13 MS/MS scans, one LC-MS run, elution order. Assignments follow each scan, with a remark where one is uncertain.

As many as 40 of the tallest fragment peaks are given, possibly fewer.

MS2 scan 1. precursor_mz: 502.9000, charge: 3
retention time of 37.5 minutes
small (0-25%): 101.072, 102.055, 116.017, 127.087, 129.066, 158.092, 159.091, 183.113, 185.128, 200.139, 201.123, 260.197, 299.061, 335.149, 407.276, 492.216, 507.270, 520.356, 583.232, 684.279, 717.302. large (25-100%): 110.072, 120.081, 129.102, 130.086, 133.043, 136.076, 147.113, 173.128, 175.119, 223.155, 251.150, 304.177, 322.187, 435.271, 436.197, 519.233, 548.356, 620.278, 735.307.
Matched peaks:
  175.119 y1 +R
  335.149 y2 +C(+57.02)
  436.197 y3 +T
  583.232 y4 +M(+15.99)
  684.279 y5 +T
  251.150 b2 +HL
  322.187 b3 +A
  435.271 b4 +L
  548.356 b5 +L
  158.092 y1-NH3
  519.233 y4-CH4SO
  620.278 y5-CH4SO
  735.307 y6-CH4SO
  304.177 b3-H2O
  223.155 a2
  407.276 a4
  520.356 a5
  185.128 internal-LA
  110.072 immonium H
  133.043 immonium C(cam)
Peptide: HLALLC(+57.02)DTM(+15.99)TC(+57.02)R
Probability correct: 99%

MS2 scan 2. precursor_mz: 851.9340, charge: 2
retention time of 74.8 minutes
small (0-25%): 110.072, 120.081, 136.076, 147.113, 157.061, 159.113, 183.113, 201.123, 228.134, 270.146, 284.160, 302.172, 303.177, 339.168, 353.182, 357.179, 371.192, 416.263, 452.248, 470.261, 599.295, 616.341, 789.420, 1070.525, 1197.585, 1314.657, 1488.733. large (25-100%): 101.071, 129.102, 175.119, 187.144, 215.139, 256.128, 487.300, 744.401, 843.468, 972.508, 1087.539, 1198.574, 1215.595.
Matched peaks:
  175.119 y1 +R
  303.177 y2 +Q
  416.263 y3 +L
  487.300 y4 +A
  744.401 y6 +QE
  843.468 y7 +V
  972.508 y8 +E
  1215.595 y10 +QN(+0.98)
  1314.657 y11 +V
  1488.733 y13 +SS
  215.139 b2 +TL
  302.172 b3 +S
  616.341 b6 +SVQ
  1087.539 b10
  1070.525 y9-NH3
  1197.585 y10-H2O
  284.160 b3-H2O
  371.192 b4-H2O
  470.261 b5-H2O
  599.295 b6-NH3
  1198.574 b11-H2O
  187.144 a2
  183.113 internal-LS-H2O
  201.123 internal-LS
  228.134 internal-VQ
  339.168 internal-EVQ-H2O
  357.179 internal-EVQ
  101.071 immonium Q
Peptide: TLSSVQN(+0.98)EVQEALQR
Probability correct: 99%

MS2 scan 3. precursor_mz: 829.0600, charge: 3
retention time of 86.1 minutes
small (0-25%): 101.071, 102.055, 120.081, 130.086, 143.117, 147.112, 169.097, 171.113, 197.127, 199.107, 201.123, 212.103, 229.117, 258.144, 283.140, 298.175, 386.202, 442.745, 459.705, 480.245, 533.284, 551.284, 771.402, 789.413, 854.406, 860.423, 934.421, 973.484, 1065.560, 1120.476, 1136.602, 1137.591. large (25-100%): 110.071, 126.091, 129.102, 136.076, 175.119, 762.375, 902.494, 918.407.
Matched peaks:
  147.112 y1 +K
  480.245 y4 +GFE
  551.284 y5 +A
  762.375 y7 +PN
  934.421 y9 +GD
  1120.476 y11 +AD
  789.413 b9
  902.494 b10 +I
  1065.560 b11 +Y
  533.284 b11++
  1136.602 b12 +A
  129.102 y1-H2O
  130.086 y1-NH3
  258.144 y2-H2O
  169.097 b2-NH3
  120.081 b3-H2O++
  771.402 b9-H2O
  386.202 b9-H2O++
  442.745 b10-H2O++
  143.117 internal-AV-CO
  171.113 internal-AV
  201.123 internal-VE-CO
  212.103 internal-PN
  229.117 internal-VE
  283.140 internal-PNA
  102.055 immonium E
  136.076 immonium Y
Peptide: KGATGATTTIYAVEADGDPNAGFEK with an M+1 precursor
Probability correct: 90%

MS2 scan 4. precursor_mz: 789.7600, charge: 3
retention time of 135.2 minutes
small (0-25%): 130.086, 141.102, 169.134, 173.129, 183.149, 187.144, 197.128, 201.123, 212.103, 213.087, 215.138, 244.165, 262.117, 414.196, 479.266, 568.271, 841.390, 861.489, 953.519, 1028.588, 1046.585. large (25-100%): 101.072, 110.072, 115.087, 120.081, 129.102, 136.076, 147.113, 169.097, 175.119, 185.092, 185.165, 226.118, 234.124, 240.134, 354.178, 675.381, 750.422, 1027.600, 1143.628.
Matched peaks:
  147.113 y1 +K
  479.266 y4 +FNA
  240.134 y4++
  675.381 y6 +PV
  1027.600 y10
  129.102 y1-H2O
  130.086 y1-NH3
  201.123 y2-NH3
  185.165 a2
  354.178 internal-PQQ
  414.196 internal-QTSP
  101.072 immonium Q
  120.081 immonium F
Peptide: VLPSSAAATPQQTSPAALPVFNAK with an M+1 precursor
Probability correct: 35%
Close rivals: VLPSSAAATPQQ(+0.98)TSPAALPVFNAK (prob. 10%); VLPSSAAATPQ(+0.98)QTSPAALPVFNAK (prob. 10%)

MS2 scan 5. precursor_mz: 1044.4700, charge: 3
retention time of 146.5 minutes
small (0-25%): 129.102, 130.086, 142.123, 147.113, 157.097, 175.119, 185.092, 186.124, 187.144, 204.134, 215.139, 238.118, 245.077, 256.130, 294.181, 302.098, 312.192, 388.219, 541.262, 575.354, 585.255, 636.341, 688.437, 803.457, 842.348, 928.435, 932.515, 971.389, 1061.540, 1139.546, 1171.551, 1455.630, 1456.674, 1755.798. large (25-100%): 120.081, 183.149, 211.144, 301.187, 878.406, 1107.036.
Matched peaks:
  147.113 y1 +K
  204.134 y2 +G
  301.187 y3 +P
  388.219 y4 +S
  636.341 y6 +TF
  928.435 y8 +EY
  1171.551 y10 +KD
  1456.674 y13 +GLD
  1755.798 y16 +PSD
  878.406 y16++
  256.130 b3 +ASP
  129.102 y1-H2O
  130.086 y1-NH3
  186.124 y2-H2O
  238.118 b3-H2O
  1455.630 b14-NH3
  157.097 internal-SP-CO
  183.149 internal-PI-CO
  185.092 internal-SP
  187.144 internal-IT-CO
  211.144 internal-PI
  215.139 internal-IT
  245.077 internal-ED
  294.181 internal-PIT-H2O
  302.098 internal-DGE
  312.192 internal-PIT
  541.262 internal-PITND
  585.255 internal-PSDGLD
  120.081 immonium F
Peptide: ASPITNDGEDEFVPSDGLDKDEYTFSPGK with an M+1 precursor
Probability correct: 50%
Close rivals: ASPITN(+0.98)DGEDEFVPSDGLDKDEYTFSPGK (prob. 40%)

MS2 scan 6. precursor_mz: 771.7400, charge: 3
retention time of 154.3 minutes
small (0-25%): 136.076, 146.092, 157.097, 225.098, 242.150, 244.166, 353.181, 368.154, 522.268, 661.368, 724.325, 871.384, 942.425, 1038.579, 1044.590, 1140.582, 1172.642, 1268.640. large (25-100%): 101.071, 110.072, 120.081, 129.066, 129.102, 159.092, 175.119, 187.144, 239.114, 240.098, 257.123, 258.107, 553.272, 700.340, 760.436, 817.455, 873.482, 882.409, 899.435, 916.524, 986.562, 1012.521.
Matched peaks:
  175.119 y1 +R
  553.272 y4 +NTY
  700.340 y5 +F
  899.435 y7 +QA
  1012.521 y8 +L
  1140.582 y9 +Q
  1268.640 y10 +Q
  661.368 b6
  760.436 b7 +V
  817.455 b8 +G
  916.524 b9 +V
  1044.590 b10 +Q
  1172.642 b11 +Q
  882.409 y7-NH3
  129.102 internal-VG-CO
  157.097 internal-VG
  242.150 internal-QL
  257.123 internal-QQ
  101.071 immonium Q
  120.081 immonium F
  136.076 immonium Y
Peptide: KFANSLVGVQQQLQAFNTYR with an M+1 precursor
Probability correct: 90%

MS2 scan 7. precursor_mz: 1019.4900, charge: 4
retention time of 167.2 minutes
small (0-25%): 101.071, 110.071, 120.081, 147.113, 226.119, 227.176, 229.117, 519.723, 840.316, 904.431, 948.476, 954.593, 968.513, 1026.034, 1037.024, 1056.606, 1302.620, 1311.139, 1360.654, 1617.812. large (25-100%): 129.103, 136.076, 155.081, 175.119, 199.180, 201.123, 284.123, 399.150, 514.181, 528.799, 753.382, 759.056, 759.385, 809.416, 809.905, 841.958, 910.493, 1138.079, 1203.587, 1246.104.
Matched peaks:
  175.119 y1 +R
  1056.606 y9
  528.799 y9++
  841.958 y15++
  910.493 y16++ +H
  1138.079 y20++
  759.056 y20+++
  1246.104 y22++ +SE
  284.123 b3 +ADP
  399.150 internal-DPGE
  514.181 internal-PGEDD
  101.071 immonium Q
  110.071 immonium H
  759.385 y20+++ isotope
Peptide: ADPGEDDLGGTVDIVESEPENDHGVELLDQNSSIRVPR with an M+1 precursor
Probability correct: 60%

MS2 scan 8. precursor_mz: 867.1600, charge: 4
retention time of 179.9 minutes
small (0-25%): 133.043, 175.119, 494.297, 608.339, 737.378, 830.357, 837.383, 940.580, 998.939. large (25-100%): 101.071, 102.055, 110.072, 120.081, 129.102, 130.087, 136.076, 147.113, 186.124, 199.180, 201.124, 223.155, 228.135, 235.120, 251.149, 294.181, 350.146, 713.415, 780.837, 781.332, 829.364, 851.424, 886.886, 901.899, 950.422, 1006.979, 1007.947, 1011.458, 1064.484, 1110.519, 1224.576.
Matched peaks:
  147.113 y1 +K
  294.181 y2 +F
  494.297 y4 +SL
  608.339 y5 +N
  737.378 y6 +E
  851.424 y7 +N
  1011.458 y8 +C(+57.02)
  1110.519 y9 +V
  1224.576 y10 +N
  350.146 b3 +DPH
  829.364 b14++
  886.886 b15++ +D
  1007.947 b17++ +LE
  1064.484 b18++ +L
  129.102 y1-H2O
  130.087 y1-NH3
  998.939 b17-H2O++
  201.124 internal-SL
  223.155 internal-HL-CO
  228.135 internal-IN
  235.120 internal-PH
  251.149 internal-HL
  101.071 immonium Q
  102.055 immonium E
  110.072 immonium H
  120.081 immonium F
  133.043 immonium C(cam)
  136.076 immonium Y
Peptide: DPHLAC(+57.02)VAYERGQC(+57.02)DLELINVC(+57.02)NENSLFK with an M+1 precursor
Probability correct: 90%

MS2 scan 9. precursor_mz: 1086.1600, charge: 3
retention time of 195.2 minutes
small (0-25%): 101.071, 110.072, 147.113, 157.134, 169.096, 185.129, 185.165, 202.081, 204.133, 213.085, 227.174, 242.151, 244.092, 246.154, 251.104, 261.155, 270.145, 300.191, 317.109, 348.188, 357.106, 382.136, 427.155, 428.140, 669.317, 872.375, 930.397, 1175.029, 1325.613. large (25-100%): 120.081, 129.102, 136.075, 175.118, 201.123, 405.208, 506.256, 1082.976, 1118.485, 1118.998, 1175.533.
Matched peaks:
  147.113 y1 +K
  204.133 y2 +G
  261.155 y3 +G
  348.188 y4 +S
  405.208 y5 +G
  506.256 y6 +T
  669.317 y7 +Y
  1082.976 y21++
  1118.485 y22++ +A
  1175.029 y23++ +L
  202.081 b2 +SN
  317.109 b3 +D
  129.102 y1-H2O
  357.106 b4-NH3
  427.155 b5-H2O
  428.140 b5-NH3
  157.134 internal-LA-CO
  185.129 internal-LA
  201.123 internal-SL
  242.151 internal-LAG
  244.092 internal-DGA
  251.104 internal-YS
  300.191 internal-SLV
  120.081 immonium F
  136.075 immonium Y
  1175.533 y23++ isotope
Peptide: SNDGAYSLVLAGGFADEVDRGDEFTYTGSGGK with an M+1 precursor
Probability correct: 90%

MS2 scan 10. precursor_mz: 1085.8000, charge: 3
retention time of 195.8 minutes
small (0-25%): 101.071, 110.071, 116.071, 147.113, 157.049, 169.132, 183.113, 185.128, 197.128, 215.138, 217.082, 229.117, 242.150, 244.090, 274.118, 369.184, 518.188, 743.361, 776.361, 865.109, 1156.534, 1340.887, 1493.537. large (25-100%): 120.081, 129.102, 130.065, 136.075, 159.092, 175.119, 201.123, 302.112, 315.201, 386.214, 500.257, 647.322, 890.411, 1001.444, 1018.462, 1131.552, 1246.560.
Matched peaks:
  175.119 y1 +R
  386.214 y3 +PN
  500.257 y4 +N
  647.322 y5 +F
  776.361 y6 +E
  890.411 y7 +N
  1018.462 y8 +Q
  1131.552 y9 +L
  1246.560 y10 +D
  229.117 b2 +ID
  1493.537 b12
  369.184 y3-NH3
  1001.444 y8-NH3
  201.123 a2
  197.128 internal-IT-H2O
  215.138 internal-IT
  217.082 internal-TD
  242.150 internal-LQ
  244.090 internal-EN
  274.118 internal-DW-CO
  302.112 internal-DW
  518.188 internal-TDWD
  101.071 immonium Q
  120.081 immonium F
  159.092 immonium W
Peptide: IDDDDDERENFEITDWDLQNEFNPNR with an M+1 precursor
Probability correct: 90%

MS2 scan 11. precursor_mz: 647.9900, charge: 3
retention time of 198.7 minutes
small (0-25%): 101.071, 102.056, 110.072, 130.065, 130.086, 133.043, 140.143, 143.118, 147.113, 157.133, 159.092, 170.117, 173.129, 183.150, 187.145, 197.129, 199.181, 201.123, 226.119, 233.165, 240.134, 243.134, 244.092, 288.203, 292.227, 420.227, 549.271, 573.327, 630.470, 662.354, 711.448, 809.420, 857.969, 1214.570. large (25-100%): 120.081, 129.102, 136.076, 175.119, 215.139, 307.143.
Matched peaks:
  147.113 y1 +K
  307.143 y2 +C(+57.02)
  420.227 y3 +L
  549.271 y4 +E
  662.354 y5 +L
  809.420 y6 +F
  1214.570 y9 +FEE
  243.134 b2 +LE
  129.102 y1-H2O
  130.086 y1-NH3
  215.139 a2
  102.056 immonium E
  120.081 immonium F
  133.043 immonium C(cam)
Peptide: LEN(+0.98)EKLFEEFLELC(+57.02)K
Probability correct: 95%

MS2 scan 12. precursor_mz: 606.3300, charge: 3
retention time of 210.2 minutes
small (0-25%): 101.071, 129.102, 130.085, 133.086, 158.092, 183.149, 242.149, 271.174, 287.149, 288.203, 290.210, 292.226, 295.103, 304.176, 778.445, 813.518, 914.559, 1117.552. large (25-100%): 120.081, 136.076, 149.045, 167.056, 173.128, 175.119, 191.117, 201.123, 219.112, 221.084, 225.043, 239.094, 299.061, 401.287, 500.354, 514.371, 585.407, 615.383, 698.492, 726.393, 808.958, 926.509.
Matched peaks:
  175.119 y1 +R
  288.203 y2 +L
  401.287 y3 +L
  514.371 y4 +L
  585.407 y5 +A
  698.492 y6 +I
  813.518 y7 +D
  914.559 y8 +T
  219.112 b2 +AF
  158.092 y1-NH3
  271.174 y2-NH3
  191.117 a2
  101.071 immonium Q
  120.081 immonium F
Peptide: AFLQGGQ(+0.98)EATDIALLLR
Probability correct: 55%
Close rivals: AFLQ(+0.98)GGQEATDIALLLR (prob. 45%)
Probable second peptide in the scan: TVFRPPLDIYDVLIR, charge 3, m/z 606.35; its peaks: b2 201.123, y4 500.354, y5 615.383, y6 778.445, b8 926.509

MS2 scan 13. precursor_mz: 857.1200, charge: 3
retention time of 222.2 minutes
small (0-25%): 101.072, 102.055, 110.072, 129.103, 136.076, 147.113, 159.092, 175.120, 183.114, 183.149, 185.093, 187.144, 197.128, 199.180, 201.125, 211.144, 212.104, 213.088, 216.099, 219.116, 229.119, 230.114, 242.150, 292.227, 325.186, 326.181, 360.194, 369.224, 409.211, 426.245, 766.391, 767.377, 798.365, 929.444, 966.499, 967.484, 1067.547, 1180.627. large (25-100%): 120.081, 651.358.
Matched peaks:
  175.120 y1 +R
  369.224 y3 +PP
  426.245 y4 +G
  651.358 y6 +PQ
  326.181 y6++
  766.391 y7 +D
  966.499 y9 +SL
  1067.547 y10 +T
  1180.627 y11 +L
  230.114 b2 +QT
  212.104 b2-H2O
  213.088 b2-NH3
  325.186 b3-H2O
  101.072 a1
  183.114 internal-SL-H2O
  201.125 internal-SL
  216.099 internal-SQ
  229.119 internal-LD
  242.150 internal-QL
  102.055 immonium E
Peptide: QTITESSSLLLSQLTSLDPQGPPR with an M+1 precursor
Probability correct: 75%
Close rivals: QTITESSSLLLSQ(+0.98)LTSLDPQGPPR (prob. 15%)

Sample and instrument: Organism(s): Homo sapiens. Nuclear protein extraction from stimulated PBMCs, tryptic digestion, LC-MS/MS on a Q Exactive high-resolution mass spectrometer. Recorded for this sample: material: peripheral blood mononuclear cells; treatment: inflammatory stimulation; extract: nuclear proteins; method: Q Exactive LC-MS/MS. The protease used was trypsin. Peptide fragmentation: HCD.